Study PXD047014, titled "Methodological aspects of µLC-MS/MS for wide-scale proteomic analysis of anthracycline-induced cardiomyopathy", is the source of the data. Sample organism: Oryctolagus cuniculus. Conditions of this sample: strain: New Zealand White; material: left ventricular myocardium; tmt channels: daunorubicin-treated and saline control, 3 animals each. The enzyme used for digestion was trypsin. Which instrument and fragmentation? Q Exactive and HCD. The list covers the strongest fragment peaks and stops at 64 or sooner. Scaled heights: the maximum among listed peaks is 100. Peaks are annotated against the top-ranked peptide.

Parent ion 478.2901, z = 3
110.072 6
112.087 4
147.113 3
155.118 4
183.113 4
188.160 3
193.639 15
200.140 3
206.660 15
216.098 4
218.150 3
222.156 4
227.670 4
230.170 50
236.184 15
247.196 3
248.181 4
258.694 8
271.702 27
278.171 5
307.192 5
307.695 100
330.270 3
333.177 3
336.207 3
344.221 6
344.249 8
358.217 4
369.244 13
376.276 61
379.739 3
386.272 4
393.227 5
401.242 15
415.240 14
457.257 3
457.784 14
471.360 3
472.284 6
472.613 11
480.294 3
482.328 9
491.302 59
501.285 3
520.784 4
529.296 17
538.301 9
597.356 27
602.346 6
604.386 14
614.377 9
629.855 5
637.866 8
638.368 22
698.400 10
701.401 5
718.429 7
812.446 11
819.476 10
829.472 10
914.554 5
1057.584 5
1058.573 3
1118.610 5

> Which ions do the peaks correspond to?
376.276 y_1, 491.302 y_2, 604.386 y_3, 718.429 y_4, 819.476 y_5, 386.272 b_1, 193.639 b_1++, 614.377 b_3, 307.695 b_3++, 358.217 b_4++, 829.472 b_5, 415.240 b_5++, 1057.584 b_7, 529.296 b_7++, 701.401 y_4-NH3, 482.328 b_2-NH3, 597.356 b_3-NH3, 698.400 b_4-NH3, 812.446 b_5-NH3, 520.784 b_7-NH3++, 471.360 a_2, 472.284 parent-H2O+++, 472.613 parent-NH3+++, 216.098 TN internal, 112.087 imm. R-NH3, 230.170 tag ion

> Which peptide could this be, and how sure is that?
1. (tmt)-RIDTNLDK(tmt) (secure)